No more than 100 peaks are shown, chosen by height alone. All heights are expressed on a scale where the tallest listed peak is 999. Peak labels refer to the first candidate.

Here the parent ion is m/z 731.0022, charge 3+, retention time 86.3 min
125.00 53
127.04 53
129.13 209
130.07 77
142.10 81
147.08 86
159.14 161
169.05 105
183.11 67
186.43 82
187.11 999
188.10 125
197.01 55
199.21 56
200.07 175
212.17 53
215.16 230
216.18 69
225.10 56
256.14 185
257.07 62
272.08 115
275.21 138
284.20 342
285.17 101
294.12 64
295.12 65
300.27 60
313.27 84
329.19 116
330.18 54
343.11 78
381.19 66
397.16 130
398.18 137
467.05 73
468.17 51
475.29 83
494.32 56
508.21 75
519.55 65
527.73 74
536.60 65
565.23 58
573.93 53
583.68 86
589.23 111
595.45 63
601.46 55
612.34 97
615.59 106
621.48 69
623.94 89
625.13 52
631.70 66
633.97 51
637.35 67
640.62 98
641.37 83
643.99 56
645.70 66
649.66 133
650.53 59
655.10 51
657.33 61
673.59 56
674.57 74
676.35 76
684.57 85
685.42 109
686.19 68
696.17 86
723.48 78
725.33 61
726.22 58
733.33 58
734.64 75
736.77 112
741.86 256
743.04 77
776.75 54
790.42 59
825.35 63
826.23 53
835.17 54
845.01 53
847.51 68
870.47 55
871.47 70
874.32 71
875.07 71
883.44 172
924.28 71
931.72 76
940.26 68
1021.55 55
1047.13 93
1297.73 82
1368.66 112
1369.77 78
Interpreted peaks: 187.11: a2; 215.16: b2; 129.13: y1-H2O; 883.44: y14(2+); 159.14: imm. W; 275.21: y2; 649.66: y11-H3PO4(2+) or b17-H3PO4(3+); 329.19: b3; 1368.66: y12-H3PO4; 612.34: b5 or y5; 147.08: y1; 641.37: y10(2+); 475.29: y4; 1297.73: y11-H3PO4; 1369.77: y12-H3PO4+i; 723.48: y6-H2O; 870.47: y7; 1021.55: b9-H2O
Potential peptides:
#1 DVNPWLANES[Phospho]DEEHTVKK (confidence 98%)
PTMs: phosphorylation on S10; Formula: C91H140N25O36P; Error: +9.9 ppm; Matched intensity: 31%; Backbone bonds with an ion: 8 of 17; Taxon: Saccharomyces cerevisiae; Stretches of unproven order: D1-V2, W5-N8, E9-D11, E12-H14, T15-V16

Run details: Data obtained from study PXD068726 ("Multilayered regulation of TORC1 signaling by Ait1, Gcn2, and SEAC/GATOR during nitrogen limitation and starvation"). The sample under study is from Saccharomyces cerevisiae. Peptides were produced with trypsin as the protease. The measurements were made on Orbitrap Fusion Lumos. Fragments were measured at unit resolution, so match them within 0.5 m/z.